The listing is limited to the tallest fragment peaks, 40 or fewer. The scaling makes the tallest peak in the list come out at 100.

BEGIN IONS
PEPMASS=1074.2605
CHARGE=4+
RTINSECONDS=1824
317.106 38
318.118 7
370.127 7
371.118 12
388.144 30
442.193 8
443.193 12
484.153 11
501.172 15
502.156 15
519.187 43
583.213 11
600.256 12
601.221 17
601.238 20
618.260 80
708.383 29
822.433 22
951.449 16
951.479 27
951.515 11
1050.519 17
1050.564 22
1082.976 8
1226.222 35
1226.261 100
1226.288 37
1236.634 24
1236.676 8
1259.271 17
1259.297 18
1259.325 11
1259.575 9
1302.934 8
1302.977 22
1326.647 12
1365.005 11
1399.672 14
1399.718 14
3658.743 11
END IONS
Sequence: SNDAMVPISGIQHGYDVEFDDSEQFIYWVENPGEIHR
Conf.: fairly high, 90%
Molecular formula: C191H273N49O63S; Calculated mass: 4292.9386 Da; Precursor mass error: +17.3 ppm; Explained intensity: 55%; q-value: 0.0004; Observed mass: 4293.013 Da
Peaks accounted for:
y6	708.38
y7	822.43
y8	951.48
y9	1050.52
y10	1236.63
y11	1399.67
y31(3+)	1226.22
y32(3+)	1259.27
y33(3+)	1302.93
b3	317.11
b4	388.14
b5	519.19
b6	618.26
y31-18	3658.74
b4-17	371.12
b5-18	501.17
b5-17	502.16
b6-18	600.26
b6-17	601.22

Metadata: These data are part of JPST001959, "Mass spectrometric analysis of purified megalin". The analysed material came from Rattus rattus. The sample: extract: purified megalin with co-purified proteins. Enzymatic digestion was performed using trypsin. The peptides were measured on TripleTOF 5600.